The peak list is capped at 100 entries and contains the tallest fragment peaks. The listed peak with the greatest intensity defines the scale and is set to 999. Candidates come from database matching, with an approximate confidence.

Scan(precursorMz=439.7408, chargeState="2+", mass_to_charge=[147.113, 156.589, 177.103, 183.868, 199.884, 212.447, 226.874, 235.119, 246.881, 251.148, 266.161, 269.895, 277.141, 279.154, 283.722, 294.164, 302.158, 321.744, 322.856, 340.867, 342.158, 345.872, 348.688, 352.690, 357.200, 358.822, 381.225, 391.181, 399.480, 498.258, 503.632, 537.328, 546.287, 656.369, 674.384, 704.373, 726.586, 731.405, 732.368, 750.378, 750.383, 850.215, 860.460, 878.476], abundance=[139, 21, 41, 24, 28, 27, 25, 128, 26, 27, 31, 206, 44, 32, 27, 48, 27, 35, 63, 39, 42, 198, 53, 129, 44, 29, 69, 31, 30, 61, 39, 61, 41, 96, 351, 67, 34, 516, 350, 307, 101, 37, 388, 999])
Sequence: FGHRPHK
Estimated confidence: near certain
Formula: C40H59N15O8
Calculated monoisotopic mass: 877.4671 Da
Intensity explained: 53%
Backbone bonds with an ion: 5 of 6
Protein's organism: Homo sapiens
Observed mass: 877.467 Da
Specificity: one end was not made by the enzyme
Order taken from the database: P5-H6
Ions assigned: 147.113 [y1+]; 177.103 [a2+]; 266.161 [y2-H2O+]; 342.158 [b3+]; 381.225 [y3+]; 498.258 [b4+]; 537.328 [y4+]; 674.384 [y5+]; 704.373 [a6+]; 731.405 [y6+]; 732.368 [b6+]; 878.476 [precursor+]

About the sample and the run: The biological material was derived from Homo sapiens. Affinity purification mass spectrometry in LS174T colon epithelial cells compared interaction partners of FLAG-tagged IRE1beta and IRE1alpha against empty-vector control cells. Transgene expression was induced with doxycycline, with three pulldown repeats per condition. Sample conditions: strain: LS174T; material: colon epithelial cell line. The sample was digested using trypsin. Mass spectrometer used: Q Exactive. Fragments with a clear isotope pattern were recalculated as singly charged ions.